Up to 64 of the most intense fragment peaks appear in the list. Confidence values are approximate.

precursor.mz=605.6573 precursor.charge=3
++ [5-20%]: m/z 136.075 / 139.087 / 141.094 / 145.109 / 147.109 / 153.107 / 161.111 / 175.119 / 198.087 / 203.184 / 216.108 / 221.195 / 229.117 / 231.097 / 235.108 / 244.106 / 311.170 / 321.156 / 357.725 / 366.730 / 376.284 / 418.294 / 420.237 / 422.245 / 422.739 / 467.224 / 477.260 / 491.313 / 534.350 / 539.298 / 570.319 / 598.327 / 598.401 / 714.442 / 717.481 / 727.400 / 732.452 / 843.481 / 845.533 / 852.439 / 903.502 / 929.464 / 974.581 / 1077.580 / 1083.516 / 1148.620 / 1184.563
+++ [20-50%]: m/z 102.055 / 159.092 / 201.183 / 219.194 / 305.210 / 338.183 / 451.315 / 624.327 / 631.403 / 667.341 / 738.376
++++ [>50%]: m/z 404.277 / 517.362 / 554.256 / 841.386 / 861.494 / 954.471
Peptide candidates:
* [iTRAQ8plex]-VINTELCALSEYR (99%)
Mass error: -2.8 ppm
Backbone bonds with an ion: 12 of 12
Protein's organism: Phaeodactylum tricornutum
Order not fixed by the main ion series: none
Matched peaks: immonium E (102.055) | immonium Y (136.075) | y1 (175.119) | int TE (231.097) | intact tag (305.210) | y2-NH3 (321.156) | y2 (338.183) | a1 (376.284) | b1 (404.277) | y3 (467.224) | b2 (517.362) | y4 (554.256) | b3 (631.403) | y5 (667.341) | b4-H2O (714.442) | b4 (732.452) | y6 (738.376) | y7 (841.386) | b5-H2O (843.481) | b5 (861.494) | y8 (954.471) | b6 (974.581) | b7 (1077.580) | y9 (1083.516) | b8 (1148.620) | y10 (1184.563)

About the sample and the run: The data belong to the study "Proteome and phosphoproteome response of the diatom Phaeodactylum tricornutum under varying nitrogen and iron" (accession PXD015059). Sample: Phaeodactylum tricornutum. The proteins were cleaved with trypsin. Analysis was carried out on LTQ Orbitrap Velos.